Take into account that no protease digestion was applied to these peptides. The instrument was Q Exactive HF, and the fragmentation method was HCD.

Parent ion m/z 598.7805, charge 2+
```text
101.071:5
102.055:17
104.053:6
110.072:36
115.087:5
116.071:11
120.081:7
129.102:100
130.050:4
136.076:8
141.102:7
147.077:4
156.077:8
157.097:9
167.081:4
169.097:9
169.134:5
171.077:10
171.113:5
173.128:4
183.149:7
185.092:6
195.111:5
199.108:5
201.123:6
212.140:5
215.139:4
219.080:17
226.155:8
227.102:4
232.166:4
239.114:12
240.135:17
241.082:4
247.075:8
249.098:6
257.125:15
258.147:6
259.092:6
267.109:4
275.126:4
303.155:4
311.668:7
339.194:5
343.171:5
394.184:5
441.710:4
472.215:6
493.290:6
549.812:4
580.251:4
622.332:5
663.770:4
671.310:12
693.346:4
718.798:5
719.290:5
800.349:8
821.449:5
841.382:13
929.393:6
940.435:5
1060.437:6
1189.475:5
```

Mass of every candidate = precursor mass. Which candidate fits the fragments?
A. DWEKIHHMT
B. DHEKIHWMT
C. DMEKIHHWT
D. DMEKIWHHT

(D)
Matched b and y ions by option: 0 for A, 0 for B, 4 for C and 6 for D.

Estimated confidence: very strong
Annotation: 102.055 y1-H2O | 104.053 imm M | 110.072 imm H | 219.080 a2 | 239.114 y2-H2O | 247.075 b2 | 257.125 y2 | 394.184 y3 | 693.346 y5 | 821.449 y6 | 940.435 b7